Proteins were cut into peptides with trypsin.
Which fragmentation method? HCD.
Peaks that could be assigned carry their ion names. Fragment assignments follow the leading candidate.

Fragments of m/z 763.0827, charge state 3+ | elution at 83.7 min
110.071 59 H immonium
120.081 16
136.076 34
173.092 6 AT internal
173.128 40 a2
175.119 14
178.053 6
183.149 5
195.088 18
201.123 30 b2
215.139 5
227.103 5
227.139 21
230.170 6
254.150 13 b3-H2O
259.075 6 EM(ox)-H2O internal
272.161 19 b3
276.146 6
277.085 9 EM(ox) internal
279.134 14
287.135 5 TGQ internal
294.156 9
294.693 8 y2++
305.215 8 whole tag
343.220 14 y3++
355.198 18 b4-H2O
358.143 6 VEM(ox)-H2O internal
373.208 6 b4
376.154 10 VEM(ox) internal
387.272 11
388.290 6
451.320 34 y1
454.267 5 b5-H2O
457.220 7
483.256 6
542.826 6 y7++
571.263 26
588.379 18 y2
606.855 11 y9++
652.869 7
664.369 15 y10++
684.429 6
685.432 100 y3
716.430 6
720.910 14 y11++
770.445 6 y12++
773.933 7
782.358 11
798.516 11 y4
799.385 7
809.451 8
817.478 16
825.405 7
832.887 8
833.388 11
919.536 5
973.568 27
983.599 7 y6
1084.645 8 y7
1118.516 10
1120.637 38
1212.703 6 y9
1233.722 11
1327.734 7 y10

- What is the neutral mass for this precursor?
  2286.226 Da; that is (m/z − 1.00728) times 3.

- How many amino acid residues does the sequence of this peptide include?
  A total of 19 residues.

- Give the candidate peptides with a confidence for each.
  SIATVEM(ox)VIDGATGQLPHK(tmtpro)
ID confidence: 99%
Close rivals: none

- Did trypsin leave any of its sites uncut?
  No missed sites.

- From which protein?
  Titin (Ttn, A2ASS6, Mus musculus), residues 233 to 251.

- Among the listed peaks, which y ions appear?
  y1, y2, y3, y4, y6, y7, y9, y10, y11 and y12.